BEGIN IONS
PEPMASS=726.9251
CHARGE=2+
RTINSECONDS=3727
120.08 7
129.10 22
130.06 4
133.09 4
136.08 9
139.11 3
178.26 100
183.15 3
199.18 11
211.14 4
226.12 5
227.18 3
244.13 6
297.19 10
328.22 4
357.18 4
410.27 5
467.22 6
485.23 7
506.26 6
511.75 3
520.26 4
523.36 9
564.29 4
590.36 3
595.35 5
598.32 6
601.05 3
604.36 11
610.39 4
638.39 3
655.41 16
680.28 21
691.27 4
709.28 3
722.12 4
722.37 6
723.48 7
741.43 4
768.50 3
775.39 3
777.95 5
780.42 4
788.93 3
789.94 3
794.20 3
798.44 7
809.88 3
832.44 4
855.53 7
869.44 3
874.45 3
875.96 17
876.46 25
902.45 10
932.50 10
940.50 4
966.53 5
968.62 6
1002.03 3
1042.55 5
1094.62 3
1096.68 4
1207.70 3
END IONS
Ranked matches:
* (+42.01)-ADKQISLPAKLIN [very high, 99%]
PTMs: acetylation on the N-terminus
Molecular formula: C65H113N17O20
Calculated mass: 1451.8348 Da
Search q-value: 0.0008
Organism: Homo sapiens
Observed mass: 1451.836 Da
Residues the ladder does not order: A1-K3, P8-A9, I12-N13
Annotated peaks: 655.41 [y6]; 768.50 [y7]; 855.53 [y8]; 968.62 [y9]; 1096.68 [y10]; 357.18 [b3]; 485.23 [b4]; 598.32 [b5]; 798.44 [b7]; 966.53 [b9]; 1094.62 [b10]; 1207.70 [b11]; 604.36 [b11++]; 638.39 [y6-NH3]; 467.22 [b4-H2O]; 780.42 [b7-H2O]; 595.35 [b11-H2O++]; 297.19 [int(PAK)]; 410.27 [int(LPAK)]; 523.36 [int(PAKLI)]

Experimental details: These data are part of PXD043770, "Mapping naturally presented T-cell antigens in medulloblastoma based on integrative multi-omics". The material is from Homo sapiens. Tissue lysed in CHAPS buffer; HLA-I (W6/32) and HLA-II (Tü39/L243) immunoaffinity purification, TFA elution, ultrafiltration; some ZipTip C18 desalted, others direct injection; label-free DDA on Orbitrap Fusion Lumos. Enzyme: none (no digestion step). Fragment spectra were generated by HCD and measured on Orbitrap Fusion Lumos.